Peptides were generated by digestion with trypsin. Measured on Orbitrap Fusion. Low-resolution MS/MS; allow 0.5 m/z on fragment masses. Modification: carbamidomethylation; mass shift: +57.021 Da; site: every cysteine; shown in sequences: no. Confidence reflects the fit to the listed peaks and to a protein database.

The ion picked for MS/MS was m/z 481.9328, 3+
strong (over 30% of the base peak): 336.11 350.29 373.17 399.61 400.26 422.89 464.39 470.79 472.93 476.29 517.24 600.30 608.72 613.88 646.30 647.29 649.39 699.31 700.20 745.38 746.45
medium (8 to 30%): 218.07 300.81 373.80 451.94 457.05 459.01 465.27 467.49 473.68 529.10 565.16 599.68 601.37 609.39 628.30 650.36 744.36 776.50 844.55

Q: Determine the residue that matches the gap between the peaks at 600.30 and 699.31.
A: Subtraction gives 99.01, which matches the residue mass of valine (V) (99.07).

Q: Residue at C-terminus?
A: Lysine, written K.

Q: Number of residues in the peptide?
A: 13 amino acid residues.

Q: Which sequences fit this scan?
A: AKDDVAVVEWLAK, confident

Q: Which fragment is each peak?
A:
218.07 → y2
517.24 → y4
646.30 → y5
745.38 → y6
373.17 → y6(2+)
844.55 → y7
422.89 → y7(2+)
565.16 → y10(2+)
529.10 → b5
600.30 → b6
300.81 → b6(2+)
699.31 → b7
350.29 → b7(2+)
399.61 → b8(2+)
464.39 → b9(2+)
613.88 → b11(2+)
649.39 → b12(2+)
628.30 → y5-H2O
601.37 → b6+i
647.29 → y5+i
700.20 → b7+i
746.45 → y6+i

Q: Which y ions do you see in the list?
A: y2, y4, y5, y6, y7 and y10.

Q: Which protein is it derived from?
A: Aminotransferase class I/classII large domain-containing protein (KP509_22G058700, A0A8T2S8H6), residues 216 to 228.

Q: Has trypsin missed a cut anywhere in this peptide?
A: Total missed: 1 (after K2).

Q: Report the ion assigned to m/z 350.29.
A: m/z 350.29 corresponds to b7(2+), i.e. the first 7 residues (AKDDVAV), charge 2+.